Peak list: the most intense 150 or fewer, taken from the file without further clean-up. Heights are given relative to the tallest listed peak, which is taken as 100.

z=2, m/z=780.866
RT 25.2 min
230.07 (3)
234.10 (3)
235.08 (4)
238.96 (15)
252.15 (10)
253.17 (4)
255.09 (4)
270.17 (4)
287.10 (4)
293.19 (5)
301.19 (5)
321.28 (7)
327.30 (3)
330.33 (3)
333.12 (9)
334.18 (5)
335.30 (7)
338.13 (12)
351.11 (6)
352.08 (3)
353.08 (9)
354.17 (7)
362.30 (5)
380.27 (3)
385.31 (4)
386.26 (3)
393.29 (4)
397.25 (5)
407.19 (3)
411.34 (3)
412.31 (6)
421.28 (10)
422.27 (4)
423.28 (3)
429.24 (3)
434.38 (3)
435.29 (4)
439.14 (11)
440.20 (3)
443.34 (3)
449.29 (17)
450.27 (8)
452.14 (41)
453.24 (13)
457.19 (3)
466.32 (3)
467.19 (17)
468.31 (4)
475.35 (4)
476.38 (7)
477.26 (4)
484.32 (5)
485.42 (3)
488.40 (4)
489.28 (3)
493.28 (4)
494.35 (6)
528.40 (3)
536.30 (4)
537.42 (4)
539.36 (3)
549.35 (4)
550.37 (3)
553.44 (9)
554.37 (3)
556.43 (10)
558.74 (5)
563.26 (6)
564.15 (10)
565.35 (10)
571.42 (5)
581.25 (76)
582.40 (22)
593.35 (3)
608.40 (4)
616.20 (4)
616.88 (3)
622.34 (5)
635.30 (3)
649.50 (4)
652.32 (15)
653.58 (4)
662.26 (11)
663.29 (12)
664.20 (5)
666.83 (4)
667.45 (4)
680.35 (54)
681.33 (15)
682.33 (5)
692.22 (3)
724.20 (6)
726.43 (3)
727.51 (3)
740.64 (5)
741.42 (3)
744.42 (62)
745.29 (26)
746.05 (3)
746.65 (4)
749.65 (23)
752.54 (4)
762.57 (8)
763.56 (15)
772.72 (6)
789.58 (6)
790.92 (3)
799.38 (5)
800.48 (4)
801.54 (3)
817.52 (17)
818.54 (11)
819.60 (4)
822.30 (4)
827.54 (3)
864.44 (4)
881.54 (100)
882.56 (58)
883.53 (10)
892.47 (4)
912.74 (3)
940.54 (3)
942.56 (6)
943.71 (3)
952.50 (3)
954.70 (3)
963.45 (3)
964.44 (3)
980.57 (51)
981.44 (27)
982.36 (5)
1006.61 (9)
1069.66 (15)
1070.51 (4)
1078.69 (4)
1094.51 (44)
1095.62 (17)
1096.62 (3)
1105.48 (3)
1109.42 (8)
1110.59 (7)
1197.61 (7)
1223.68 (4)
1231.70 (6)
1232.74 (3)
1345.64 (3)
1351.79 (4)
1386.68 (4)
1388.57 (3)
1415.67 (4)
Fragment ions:
- 338.13: y2
- 452.14: y3
- 744.42: y5
- 881.54: y6
- 980.57: y7
- 1094.51: y8
- 467.19: b4
- 680.35: b6
- 817.52: b7
- 1109.42: b9
- 1223.68: b10
- 1386.68: b11
- 449.29: b4-H2O
- 662.26: b6-H2O
- 663.29: b6-NH3
- 799.38: b7-H2O
- 439.14: a4
- 553.44: a5
- 652.32: a6
- 564.15: b5-NH3 or y4-NH3
- 581.25: y4 or b5
- 453.24: y3 M+1
- 468.31: b4 M+1
- 664.20: b6-NH3 M+1
- 681.33: b6 M+1
- 745.29: y5 M+1
- 818.54: b7 M+1
- 882.56: y6 M+1
- 981.44: y7 M+1
- 1095.62: y8 M+1
Best match: DITHNVHYENYR
Chance of being right: 0.99
PTMs: none
Theoretical neutral mass: 1559.7117 Da
Matched intensity: 56%
Bonds covered: 7 of 11
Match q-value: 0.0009
Protein: Septin-9 (Septin12, A0A2R8VJU7)
Position in protein: 298-309
Species: Mus musculus
Neutral mass: 1559.717 Da
Order taken from the database: D1-H4, Y8-E9

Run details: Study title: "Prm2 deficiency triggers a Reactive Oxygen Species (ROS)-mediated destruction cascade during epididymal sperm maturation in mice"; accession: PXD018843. The specimen is from Mus musculus. The study asks how loss of protamine 2 causes secondary sperm defects in mice. Epididymal sperm proteomes of Prm2-deficient, heterozygous and wild-type males were compared by label-free quantitative proteomics. Peptides were generated by digestion with trypsin. The peptide ions were fragmented by CID; the mass spectrometer was LTQ Orbitrap Elite. The fragment scans are low resolution (about ±0.5 m/z).